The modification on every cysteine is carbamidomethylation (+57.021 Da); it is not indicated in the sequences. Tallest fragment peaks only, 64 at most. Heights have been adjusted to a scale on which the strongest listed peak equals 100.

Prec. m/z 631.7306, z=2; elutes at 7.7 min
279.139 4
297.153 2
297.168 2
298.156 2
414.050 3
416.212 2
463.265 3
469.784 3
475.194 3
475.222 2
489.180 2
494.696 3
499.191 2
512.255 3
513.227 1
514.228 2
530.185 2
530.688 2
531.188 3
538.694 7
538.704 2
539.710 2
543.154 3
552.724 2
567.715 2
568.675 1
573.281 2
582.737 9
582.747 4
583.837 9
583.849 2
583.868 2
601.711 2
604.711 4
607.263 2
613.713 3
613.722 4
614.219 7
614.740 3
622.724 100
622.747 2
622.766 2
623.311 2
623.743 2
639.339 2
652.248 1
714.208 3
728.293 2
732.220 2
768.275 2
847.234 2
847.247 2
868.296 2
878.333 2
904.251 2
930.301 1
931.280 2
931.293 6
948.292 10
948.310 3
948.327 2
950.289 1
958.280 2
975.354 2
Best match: EGKTDY[+79.9663]Y[+79.9663]AR (firm)
Modified residues: phosphorylation on Y6 and phosphorylation on Y7
Elemental formula: C48H73N13O23P2
Cleavages seen: 5 of 8
Measured neutral mass: 1261.447 Da
Order not shown by the fragments: E1-G2, Y7-R9
Assignments:
297.153  b3-H2O+
416.212  b4+
489.180  y3+
513.227  b5-H2O+
530.185  y7-NH3++
530.688  y7-NH3++ iso1
538.694  y7++
582.737  precursor-H3PO4++
622.724  precursor-H2O++
714.208  y4-H2O+
732.220  y4+
847.247  y5+
931.280  y6-NH3+
948.292  y6+

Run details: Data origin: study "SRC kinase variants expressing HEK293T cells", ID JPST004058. The sample material stems from Homo sapiens. Sample details: strain: HEK293T; material: cell lysate; extract: TiO2 phosphopeptide enrichment. Cleavage enzyme: trypsin.